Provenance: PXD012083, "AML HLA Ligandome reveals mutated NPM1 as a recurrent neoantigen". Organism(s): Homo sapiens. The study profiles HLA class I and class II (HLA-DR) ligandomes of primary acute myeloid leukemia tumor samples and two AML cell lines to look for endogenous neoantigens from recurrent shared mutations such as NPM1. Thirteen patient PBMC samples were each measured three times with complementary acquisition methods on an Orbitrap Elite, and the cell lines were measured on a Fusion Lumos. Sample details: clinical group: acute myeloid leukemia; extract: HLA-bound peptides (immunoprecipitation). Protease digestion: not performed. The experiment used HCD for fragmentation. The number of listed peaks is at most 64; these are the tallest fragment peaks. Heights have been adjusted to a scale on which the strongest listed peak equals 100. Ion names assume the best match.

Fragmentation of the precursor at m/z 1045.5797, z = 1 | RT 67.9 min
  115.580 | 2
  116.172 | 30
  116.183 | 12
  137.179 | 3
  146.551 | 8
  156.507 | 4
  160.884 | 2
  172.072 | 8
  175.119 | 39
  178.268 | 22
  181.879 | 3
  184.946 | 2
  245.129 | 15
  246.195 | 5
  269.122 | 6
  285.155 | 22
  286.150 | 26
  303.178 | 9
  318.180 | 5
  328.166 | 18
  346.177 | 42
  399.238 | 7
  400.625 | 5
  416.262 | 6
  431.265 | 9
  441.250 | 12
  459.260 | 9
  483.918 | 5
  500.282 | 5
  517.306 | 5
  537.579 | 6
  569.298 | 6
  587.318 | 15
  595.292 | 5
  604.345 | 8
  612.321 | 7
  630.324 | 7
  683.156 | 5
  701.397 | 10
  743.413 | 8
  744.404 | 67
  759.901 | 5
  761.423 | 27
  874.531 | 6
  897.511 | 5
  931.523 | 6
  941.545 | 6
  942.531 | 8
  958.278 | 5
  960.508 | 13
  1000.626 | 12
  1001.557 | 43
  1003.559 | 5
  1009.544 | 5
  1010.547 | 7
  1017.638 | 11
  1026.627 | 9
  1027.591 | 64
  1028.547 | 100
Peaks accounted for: 175.119 (y1 +R), 303.178 (y2 +Q), 416.262 (y3 +I), 517.306 (y4 +T), 761.423 (y6 +PF), 874.531 (y7 +I), 931.523 (y8 +G), 172.072 (b2 +NG), 285.155 (b3 +I), 630.324 (b6 +PFT), 743.413 (b7 +I), 500.282 (y4-NH3), 744.404 (y6-NH3), 612.321 (b6-H2O), 1028.547 (precursor-NH3), 328.166 (internal PFT-H2O), 346.177 (internal PFT), 459.260 (internal IPFT), 587.318 (internal PFTIQ)
Plausible peptides: {"NGIPFTIQR": 0.99}
Formula: C47H76N14O13 | Calculated mass: 1044.5716 Da | Mass error: +0.8 ppm | Explained intensity: 49% | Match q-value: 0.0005 | From protein: Serine/threonine-protein phosphatase 4 regulatory subunit 2 (PPP4R2, Q9NY27) | Protein positions: 95-103 | Measured neutral mass: 1044.572 Da